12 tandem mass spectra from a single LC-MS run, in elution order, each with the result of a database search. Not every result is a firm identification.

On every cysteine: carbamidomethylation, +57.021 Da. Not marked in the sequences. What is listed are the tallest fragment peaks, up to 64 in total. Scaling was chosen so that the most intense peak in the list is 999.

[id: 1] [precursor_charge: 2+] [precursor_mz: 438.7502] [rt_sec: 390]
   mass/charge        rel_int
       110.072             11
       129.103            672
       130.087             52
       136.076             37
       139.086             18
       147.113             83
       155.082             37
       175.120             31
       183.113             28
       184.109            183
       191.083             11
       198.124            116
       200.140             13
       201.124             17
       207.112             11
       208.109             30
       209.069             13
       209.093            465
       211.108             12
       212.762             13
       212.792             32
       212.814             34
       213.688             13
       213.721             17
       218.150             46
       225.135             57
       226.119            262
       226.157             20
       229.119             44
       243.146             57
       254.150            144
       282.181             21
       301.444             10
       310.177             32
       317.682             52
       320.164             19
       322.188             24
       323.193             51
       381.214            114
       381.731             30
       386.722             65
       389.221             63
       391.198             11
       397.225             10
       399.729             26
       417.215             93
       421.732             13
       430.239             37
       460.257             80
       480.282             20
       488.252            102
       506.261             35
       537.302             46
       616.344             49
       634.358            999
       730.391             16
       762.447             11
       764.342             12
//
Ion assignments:
mz,ion
147.113,y1
218.150,y2
381.214,y3
480.282,y4
537.302,y5
634.358,y6
317.682,y6²⁺
762.447,y7
381.731,y7²⁺
243.146,b2
397.225,b4
730.391,b7
129.103,y1-H2O
130.087,y1-NH3
200.140,y2-H2O
201.124,y2-NH3
225.135,b2-H2O
226.119,b2-NH3
322.188,b3-H2O
430.239,precursor-NH3²⁺
155.082,int(PG)
226.157,int(KP)
254.150,int(PGV)
320.164,int(GVY)
391.198,int(GVYA)
417.215,int(PGVY)
488.252,int(PGVYA)
136.076,Imm-Y
Sequence: NKPGVYAK
Confidence: 0.99
Monoisotopic mass: 875.4865 Da
Explained intensity: 67%
Cleavages seen: 7 of 7
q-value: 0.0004
Order not fixed by the main ion series: none

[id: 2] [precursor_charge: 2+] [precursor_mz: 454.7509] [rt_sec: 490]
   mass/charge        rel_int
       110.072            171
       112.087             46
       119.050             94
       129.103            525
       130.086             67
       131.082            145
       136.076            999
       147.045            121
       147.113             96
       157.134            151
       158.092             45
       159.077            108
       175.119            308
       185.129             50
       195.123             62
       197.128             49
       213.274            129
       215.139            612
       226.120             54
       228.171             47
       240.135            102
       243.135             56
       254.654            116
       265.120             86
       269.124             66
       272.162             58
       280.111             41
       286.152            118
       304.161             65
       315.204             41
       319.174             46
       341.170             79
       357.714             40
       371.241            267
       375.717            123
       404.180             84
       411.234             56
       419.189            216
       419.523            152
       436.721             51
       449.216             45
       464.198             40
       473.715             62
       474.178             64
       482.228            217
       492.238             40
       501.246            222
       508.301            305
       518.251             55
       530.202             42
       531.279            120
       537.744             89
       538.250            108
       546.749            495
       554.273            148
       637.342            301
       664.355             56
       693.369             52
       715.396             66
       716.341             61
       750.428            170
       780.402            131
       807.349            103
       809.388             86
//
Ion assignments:
mz,ion
175.119,y1
371.241,y3
508.301,y4
254.654,y4²⁺
637.342,y5
319.174,y5²⁺
750.428,y6
375.717,y6²⁺
411.234,y7²⁺
159.077,b2
272.162,b3
158.092,y1-NH3
131.082,a2
110.072,Imm-H
112.087,Imm-R-NH3
Sequence: SAIEHPVR
Confidence: 0.99
Monoisotopic mass: 907.4876 Da
Explained intensity: 26%
Cleavages seen: 6 of 7
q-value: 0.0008
Order not fixed by the main ion series: P6-V7

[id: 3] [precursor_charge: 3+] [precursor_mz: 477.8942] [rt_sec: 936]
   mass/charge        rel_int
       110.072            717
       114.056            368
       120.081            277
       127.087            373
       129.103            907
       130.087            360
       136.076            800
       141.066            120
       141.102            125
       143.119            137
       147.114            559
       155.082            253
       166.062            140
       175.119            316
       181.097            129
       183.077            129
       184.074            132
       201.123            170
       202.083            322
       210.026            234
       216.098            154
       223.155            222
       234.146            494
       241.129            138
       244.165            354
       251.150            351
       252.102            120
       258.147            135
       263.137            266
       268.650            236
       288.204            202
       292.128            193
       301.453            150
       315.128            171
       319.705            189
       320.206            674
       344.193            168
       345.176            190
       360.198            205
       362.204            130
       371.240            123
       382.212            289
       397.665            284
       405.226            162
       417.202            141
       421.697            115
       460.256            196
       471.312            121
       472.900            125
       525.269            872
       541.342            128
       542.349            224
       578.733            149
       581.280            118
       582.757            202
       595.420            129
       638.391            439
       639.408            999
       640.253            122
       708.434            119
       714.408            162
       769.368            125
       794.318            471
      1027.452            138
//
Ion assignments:
mz,ion
147.114,y1
234.146,y2
362.204,y3
525.269,y4
263.137,y4²⁺
1027.452,y8
582.757,y9²⁺
155.082,b2
405.226,b4
794.318,b7
397.665,b7²⁺
129.103,y1-H2O
130.087,y1-NH3
344.193,y3-H2O
345.176,y3-NH3
127.087,a2
110.072,Imm-H
136.076,Imm-Y
Sequence: GPLHNCDIYQSK
Confidence: 0.99
Monoisotopic mass: 1430.6612 Da
Explained intensity: 43%
Cleavages seen: 8 of 11
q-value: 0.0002
Order not fixed by the main ion series: G1-P2, N5-D7

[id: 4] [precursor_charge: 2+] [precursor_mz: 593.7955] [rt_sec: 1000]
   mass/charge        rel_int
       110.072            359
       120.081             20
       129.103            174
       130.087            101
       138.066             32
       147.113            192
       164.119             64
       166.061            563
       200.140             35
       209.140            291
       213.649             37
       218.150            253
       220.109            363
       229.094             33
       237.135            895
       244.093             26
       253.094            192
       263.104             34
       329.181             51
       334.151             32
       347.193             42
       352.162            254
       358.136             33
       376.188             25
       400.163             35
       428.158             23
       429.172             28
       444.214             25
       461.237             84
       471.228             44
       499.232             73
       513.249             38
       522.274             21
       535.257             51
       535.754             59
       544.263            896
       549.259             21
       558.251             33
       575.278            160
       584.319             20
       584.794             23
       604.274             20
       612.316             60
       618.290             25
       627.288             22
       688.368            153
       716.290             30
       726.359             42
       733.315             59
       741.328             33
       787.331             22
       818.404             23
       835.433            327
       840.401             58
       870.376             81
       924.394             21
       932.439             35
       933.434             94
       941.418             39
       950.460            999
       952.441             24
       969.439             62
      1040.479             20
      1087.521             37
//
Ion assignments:
mz,ion
147.113,y1
218.150,y2
347.193,y3
461.237,y4
575.278,y5
688.368,y6
835.433,y7
950.460,y8
1087.521,y9
544.263,y9²⁺
237.135,b2
352.162,b3
499.232,b4
612.316,b5
726.359,b6
840.401,b7
969.439,b8
1040.479,b9
129.103,y1-H2O
130.087,y1-NH3
200.140,y2-H2O
329.181,y3-H2O
444.214,y4-NH3
558.251,y5-NH3
818.404,y7-NH3
933.434,y8-NH3
535.257,y9-H2O²⁺
535.754,y9-NH3²⁺
334.151,b3-H2O
209.140,a2
584.319,a5
584.794,precursor-H2O²⁺
229.094,int(NN)
244.093,int(NE)
253.094,int(HD)
263.104,int(DF)
358.136,int(NNE)
376.188,int(DFL)
400.163,int(HDF)
429.172,int(NNEA)
513.249,int(HDFL)
110.072,Imm-H
120.081,Imm-F
Sequence: VHDFLNNEAK
Confidence: 0.99
Monoisotopic mass: 1185.5778 Da
Explained intensity: 80%
Cleavages seen: 9 of 9
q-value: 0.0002
Order not fixed by the main ion series: none

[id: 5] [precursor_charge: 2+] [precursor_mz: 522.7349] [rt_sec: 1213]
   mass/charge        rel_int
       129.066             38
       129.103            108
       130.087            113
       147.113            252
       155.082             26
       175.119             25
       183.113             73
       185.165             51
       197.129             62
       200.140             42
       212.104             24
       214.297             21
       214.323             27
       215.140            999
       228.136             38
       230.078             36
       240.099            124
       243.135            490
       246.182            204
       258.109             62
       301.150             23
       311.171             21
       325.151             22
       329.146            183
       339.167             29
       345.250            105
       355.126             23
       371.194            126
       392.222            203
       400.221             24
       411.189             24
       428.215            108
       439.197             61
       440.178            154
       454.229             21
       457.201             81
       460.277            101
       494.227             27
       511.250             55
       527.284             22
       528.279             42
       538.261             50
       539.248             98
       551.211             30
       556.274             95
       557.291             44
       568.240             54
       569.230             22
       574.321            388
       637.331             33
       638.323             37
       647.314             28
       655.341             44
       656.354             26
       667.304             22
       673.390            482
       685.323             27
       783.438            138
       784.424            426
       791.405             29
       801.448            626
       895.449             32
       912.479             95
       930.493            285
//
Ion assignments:
mz,ion
147.113,y1
454.229,y4
301.150,y5²⁺
258.109,b3
129.103,y1-H2O
130.087,y1-NH3
240.099,b3-H2O
355.126,b4-H2O
Sequence: EGADAFYSGK
Confidence: 0.75

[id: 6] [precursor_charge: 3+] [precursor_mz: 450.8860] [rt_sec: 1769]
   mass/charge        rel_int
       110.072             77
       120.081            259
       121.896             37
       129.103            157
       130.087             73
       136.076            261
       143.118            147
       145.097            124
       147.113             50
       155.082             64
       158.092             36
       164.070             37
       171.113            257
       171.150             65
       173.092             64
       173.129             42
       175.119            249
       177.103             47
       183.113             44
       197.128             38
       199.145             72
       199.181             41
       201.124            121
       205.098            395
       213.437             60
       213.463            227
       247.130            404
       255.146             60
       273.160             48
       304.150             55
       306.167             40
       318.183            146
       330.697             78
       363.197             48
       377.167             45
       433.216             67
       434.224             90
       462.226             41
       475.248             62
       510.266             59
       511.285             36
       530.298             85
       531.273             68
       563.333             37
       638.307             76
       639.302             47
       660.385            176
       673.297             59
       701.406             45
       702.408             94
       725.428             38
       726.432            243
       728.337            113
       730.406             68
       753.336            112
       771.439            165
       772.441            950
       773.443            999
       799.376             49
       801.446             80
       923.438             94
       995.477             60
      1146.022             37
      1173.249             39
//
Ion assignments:
mz,ion
175.119,y1
475.248,y3
638.307,y4
753.336,y5
377.167,y5²⁺
923.438,y7
462.226,y7²⁺
158.092,y1-NH3
110.072,Imm-H
136.076,Imm-Y
Sequence: INEAGLDYYHR
Confidence: 0.90
Monoisotopic mass: 1349.6364 Da
Explained intensity: 13%
Cleavages seen: 5 of 10
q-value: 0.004
Order not fixed by the main ion series: I1-A4, G5-L6, Y9-H10

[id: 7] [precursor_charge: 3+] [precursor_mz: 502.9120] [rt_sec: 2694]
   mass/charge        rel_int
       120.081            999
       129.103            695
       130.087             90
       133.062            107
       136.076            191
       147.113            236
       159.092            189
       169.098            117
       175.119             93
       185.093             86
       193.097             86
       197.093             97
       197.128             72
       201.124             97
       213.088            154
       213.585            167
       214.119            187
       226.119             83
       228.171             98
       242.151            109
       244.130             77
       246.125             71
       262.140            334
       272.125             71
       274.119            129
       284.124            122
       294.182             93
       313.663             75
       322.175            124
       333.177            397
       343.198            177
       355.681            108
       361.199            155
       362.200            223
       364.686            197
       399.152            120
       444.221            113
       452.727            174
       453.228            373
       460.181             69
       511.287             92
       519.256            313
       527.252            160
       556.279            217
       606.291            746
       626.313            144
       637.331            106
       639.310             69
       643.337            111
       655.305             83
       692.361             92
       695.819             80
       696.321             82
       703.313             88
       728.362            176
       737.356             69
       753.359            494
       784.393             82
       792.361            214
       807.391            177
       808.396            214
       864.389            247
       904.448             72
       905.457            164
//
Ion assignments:
mz,ion
147.113,y1
262.140,y2
333.177,y3
519.256,y4
606.291,y5
753.359,y6
228.171,b2
343.198,b3
511.287,b5
626.313,b6
313.663,b6²⁺
129.103,y1-H2O
130.087,y1-NH3
244.130,y2-H2O
864.389,y7-NH3
695.819,y12-NH3²⁺
169.098,int(PA)
185.093,int(DP-CO)
213.088,int(DP)
246.125,int(SW-CO)
274.119,int(SW)
284.124,int(DPA)
399.152,int(DPAD)
460.181,int(SWAD)
120.081,Imm-F
159.092,Imm-W
696.321,y12-NH3²⁺ iso1
Sequence: VKDPADQFSWADK
Confidence: 0.99
Monoisotopic mass: 1505.7151 Da
Explained intensity: 56%
Cleavages seen: 10 of 12
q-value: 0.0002
Order not fixed by the main ion series: V1-K2, P4-A5

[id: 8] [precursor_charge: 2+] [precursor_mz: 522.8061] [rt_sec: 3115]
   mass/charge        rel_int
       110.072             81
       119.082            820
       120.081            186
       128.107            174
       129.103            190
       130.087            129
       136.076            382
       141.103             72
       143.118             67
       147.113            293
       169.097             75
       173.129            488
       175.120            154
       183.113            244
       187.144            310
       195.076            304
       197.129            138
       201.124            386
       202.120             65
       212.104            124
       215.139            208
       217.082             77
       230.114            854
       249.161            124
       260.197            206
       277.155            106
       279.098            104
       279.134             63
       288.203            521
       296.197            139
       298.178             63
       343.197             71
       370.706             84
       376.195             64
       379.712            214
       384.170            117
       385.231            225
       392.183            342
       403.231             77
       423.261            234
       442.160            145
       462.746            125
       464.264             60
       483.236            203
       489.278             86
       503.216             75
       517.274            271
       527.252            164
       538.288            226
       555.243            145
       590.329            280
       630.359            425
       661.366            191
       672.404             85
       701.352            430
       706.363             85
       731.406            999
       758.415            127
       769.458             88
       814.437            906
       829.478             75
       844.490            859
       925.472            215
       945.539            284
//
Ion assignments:
mz,ion
175.120,y1
288.203,y2
403.231,y3
517.274,y4
630.359,y5
731.406,y6
844.490,y7
945.539,y8
201.124,b2
464.264,y8-H2O²⁺
183.113,b2-H2O
296.197,b3-H2O
173.129,a2
Sequence: VTLTINDLR
Confidence: 0.99
Monoisotopic mass: 1043.5975 Da
Explained intensity: 32%
Cleavages seen: 8 of 8
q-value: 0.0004
Order not fixed by the main ion series: none

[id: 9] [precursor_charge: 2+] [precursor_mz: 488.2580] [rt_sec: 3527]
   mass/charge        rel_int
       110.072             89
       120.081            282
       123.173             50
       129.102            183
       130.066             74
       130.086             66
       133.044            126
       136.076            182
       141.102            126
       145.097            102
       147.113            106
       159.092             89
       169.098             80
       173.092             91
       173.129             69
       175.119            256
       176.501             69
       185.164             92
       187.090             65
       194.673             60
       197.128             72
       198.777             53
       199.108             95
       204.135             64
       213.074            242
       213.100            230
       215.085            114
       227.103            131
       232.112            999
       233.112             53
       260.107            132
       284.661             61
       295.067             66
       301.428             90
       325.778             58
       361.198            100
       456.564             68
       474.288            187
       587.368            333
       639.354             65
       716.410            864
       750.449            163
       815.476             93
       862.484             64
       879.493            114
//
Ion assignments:
mz,ion
175.119,y1
361.198,y2
474.288,y3
587.368,y4
716.410,y5
815.476,y6
260.107,b2
133.044,a1
232.112,a2
159.092,Imm-W
Sequence: CVELLWR
Confidence: 0.99
Monoisotopic mass: 974.5008 Da
Explained intensity: 47%
Cleavages seen: 6 of 6
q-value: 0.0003
Order not fixed by the main ion series: none

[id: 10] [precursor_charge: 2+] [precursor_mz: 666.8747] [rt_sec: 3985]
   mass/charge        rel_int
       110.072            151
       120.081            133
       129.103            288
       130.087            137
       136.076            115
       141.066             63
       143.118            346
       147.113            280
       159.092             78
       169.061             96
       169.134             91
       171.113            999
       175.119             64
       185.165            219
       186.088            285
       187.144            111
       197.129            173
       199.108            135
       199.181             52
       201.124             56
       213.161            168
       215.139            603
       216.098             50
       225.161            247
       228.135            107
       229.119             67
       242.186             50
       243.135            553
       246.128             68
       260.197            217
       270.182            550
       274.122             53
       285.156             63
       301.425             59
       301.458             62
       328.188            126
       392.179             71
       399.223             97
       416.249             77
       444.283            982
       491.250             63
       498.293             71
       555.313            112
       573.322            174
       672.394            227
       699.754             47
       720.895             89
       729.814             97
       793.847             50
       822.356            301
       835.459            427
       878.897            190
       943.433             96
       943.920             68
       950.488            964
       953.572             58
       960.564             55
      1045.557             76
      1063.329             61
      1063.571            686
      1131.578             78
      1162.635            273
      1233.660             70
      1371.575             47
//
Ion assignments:
mz,ion
147.113,y1
260.197,y2
444.283,y4
573.322,y5
672.394,y6
835.459,y7
950.488,y8
1063.571,y9
1162.635,y10
171.113,b2
270.182,b3
498.293,b5
129.103,y1-H2O
130.087,y1-NH3
555.313,y5-H2O
328.188,y6-NH3²⁺
1045.557,y9-H2O
143.118,a2
242.186,a3
185.165,int(VL-CO)
201.124,int(SL)
213.161,int(VL)
229.119,int(LD)
399.223,int(AVLD)
491.250,int(VLDY)
136.076,Imm-Y
Sequence: VAVLDYVEPSLK
Confidence: 0.99
Monoisotopic mass: 1331.7337 Da
Explained intensity: 62%
Cleavages seen: 9 of 11
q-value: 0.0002
Order not fixed by the main ion series: V1-A2, P9-S10

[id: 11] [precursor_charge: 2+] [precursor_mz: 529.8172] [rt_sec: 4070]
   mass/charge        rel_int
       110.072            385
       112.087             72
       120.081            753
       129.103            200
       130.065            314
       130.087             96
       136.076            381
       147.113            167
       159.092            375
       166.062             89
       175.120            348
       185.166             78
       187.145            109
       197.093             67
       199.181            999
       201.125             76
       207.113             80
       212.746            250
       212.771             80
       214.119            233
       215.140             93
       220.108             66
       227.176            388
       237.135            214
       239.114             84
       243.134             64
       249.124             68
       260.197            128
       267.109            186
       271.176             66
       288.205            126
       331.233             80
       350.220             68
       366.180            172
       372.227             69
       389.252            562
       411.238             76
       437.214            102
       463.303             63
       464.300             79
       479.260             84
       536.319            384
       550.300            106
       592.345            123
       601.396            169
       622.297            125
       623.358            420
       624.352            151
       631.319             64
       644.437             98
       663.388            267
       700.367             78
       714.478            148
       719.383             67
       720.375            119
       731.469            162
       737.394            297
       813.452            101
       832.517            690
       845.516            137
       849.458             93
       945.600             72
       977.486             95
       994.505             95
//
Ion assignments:
mz,ion
147.113,y1
260.197,y2
601.396,y5
714.478,y6
845.516,y7
214.119,b2
129.103,y1-H2O
130.087,y1-NH3
197.093,b2-NH3
Sequence: VNMLVIELK
Confidence: 0.90
Monoisotopic mass: 1057.6206 Da
Explained intensity: 11%
Cleavages seen: 5 of 8
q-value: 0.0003
Order not fixed by the main ion series: V1-N2, V5-E7
Probable co-eluting peptide: IIVHEAWNSFTIR (3+), giving y1 175.120, b2 227.176, y2 288.205, y3 389.252, b4 463.303, y4 536.319, b5 592.345, b6 663.388, y6 737.394, b7 849.458, y8 994.505

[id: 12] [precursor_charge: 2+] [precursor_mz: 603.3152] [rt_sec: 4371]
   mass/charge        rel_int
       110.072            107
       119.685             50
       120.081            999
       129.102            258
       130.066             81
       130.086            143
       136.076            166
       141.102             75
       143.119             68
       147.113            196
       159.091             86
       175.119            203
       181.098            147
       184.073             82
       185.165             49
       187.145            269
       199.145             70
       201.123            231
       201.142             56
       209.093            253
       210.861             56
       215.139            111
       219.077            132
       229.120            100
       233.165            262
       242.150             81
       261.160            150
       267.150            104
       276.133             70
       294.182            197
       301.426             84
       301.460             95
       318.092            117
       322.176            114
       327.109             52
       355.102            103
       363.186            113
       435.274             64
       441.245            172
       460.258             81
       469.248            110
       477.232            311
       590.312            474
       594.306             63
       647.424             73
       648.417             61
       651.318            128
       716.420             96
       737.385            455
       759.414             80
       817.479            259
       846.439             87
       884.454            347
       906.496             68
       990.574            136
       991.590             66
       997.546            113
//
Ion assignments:
mz,ion
147.113,y1
363.186,y3
477.232,y4
590.312,y5
737.385,y6
884.454,y7
997.546,y8
209.093,b2
322.176,b3
469.248,b4
129.102,y1-H2O
130.086,y1-NH3
181.098,a2
294.182,a3
594.306,precursor-H2O²⁺
233.165,int(IF-CO)
261.160,int(IF)
120.081,Imm-F
Sequence: (-17.03)-QPIFFINSEK
Confidence: 0.99
Monoisotopic mass: 1204.6128 Da
Explained intensity: 54%
Cleavages seen: 7 of 9
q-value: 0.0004
Order not fixed by the main ion series: Q1-P2, S8-E9

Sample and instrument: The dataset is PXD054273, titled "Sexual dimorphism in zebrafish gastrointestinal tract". The sample was prepared from Danio rerio. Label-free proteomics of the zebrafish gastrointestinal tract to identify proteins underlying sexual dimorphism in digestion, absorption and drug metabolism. Sample conditions: material: gastrointestinal tract. Protease for the digest: trypsin. Acquisition: HCD on Q Exactive HF.